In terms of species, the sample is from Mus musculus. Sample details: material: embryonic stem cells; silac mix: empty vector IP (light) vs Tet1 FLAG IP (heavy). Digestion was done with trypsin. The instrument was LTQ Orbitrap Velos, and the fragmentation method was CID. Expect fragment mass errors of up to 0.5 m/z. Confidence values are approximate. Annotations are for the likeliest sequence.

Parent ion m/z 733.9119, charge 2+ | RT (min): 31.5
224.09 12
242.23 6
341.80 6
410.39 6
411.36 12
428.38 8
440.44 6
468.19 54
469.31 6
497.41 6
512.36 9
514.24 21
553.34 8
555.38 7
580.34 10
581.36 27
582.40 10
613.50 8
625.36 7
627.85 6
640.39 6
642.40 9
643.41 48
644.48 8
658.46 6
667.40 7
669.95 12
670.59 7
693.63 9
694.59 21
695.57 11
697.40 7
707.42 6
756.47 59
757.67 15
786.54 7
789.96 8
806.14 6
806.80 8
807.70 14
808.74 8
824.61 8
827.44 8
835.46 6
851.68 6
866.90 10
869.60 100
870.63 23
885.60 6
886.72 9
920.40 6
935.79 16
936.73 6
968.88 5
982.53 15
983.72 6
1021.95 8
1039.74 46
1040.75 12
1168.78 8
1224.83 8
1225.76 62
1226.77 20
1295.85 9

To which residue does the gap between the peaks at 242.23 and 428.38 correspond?
The match is tryptophan (W): gap 186.15, residue mass 186.08.

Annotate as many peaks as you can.
514.24 y4; 643.41 y5 +E; 756.47 y6 +I; 869.60 y7 +L; 982.53 y8 +L; 1039.74 y9 +G; 1225.76 y10 +W; 613.50 y10++; 669.95 y11++ +L; 242.23 b2 +QL; 428.38 b3 +W; 824.61 b7; 497.41 y4-NH3; 625.36 y5-H2O; 851.68 y7-H2O; 224.09 b2-H2O; 410.39 b3-H2O; 411.36 b3-NH3; 468.19 b4-NH3; 580.34 b5-H2O; 581.36 b5-NH3; 469.31 b4-NH3 13C; 582.40 b5-NH3 13C; 644.48 y5 13C; 757.67 y6 13C; 870.63 y7 13C; 983.72 y8 13C; 1040.75 y9 13C; 1226.77 y10 13C

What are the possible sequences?
QLWGLLIEETEK[Label:13C(6)15N(2)] (almost certain)